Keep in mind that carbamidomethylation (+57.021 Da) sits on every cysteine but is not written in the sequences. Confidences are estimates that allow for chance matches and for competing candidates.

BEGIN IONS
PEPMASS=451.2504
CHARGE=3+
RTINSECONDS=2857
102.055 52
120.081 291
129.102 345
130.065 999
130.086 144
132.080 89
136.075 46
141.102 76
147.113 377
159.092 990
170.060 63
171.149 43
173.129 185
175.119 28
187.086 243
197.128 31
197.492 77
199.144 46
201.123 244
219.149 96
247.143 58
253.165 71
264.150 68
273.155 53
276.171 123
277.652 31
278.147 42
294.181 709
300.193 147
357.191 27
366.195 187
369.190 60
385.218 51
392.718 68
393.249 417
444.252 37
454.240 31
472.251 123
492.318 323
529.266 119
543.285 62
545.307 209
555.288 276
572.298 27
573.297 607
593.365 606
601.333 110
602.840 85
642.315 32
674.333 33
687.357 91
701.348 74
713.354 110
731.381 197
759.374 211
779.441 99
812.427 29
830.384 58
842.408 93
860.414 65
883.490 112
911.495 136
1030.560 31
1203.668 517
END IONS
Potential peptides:
1) LRDSTWTVVFK: 0.99
Chemical formula: C63H98N16O17 | Monoisotopic mass: 1350.7296 Da | Precursor mass error: -0.2 ppm | Share of listed intensity explained: 65% | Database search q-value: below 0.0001 | Organism: Sordaria macrospora | Precursor neutral mass: 1350.729 Da | Residues the ladder does not order: L1-D3
Annotated peaks: 120.081 is Imm-F; 129.102 is y1-H2O+; 130.086 is y1-NH3+; 147.113 is y1+; 159.092 is Imm-W; 171.149 is int(VV-CO); 173.129 is int(TV-CO); 197.128 is y3++; 199.144 is int(VV); 201.123 is int(TV); 219.149 is int(VF-CO); 247.143 is int(VF); 253.165 is b2-NH3+; 276.171 is y2-H2O+; 278.147 is b5-H2O++; 294.181 is y2+; 300.193 is int(TVV); 385.218 is b3+; 393.249 is y3+; 454.240 is b4-H2O+; 472.251 is b4+; 492.318 is y4+; 545.307 is a5+; 555.288 is b5-H2O+; 573.297 is b5+; 593.365 is y5+; 731.381 is a6+; 759.374 is b6+; 779.441 is y6+; 842.408 is b7-H2O+

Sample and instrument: The sample was sourced from Sordaria macrospora. Experimental condition: strain: R19027 (wild type); genotype: wild type; genome: PRJNA391581; material: mycelium; time: 7 days; medium: BMM liquid medium; method: trypsin digestion, pH 8. The protease here was trypsin.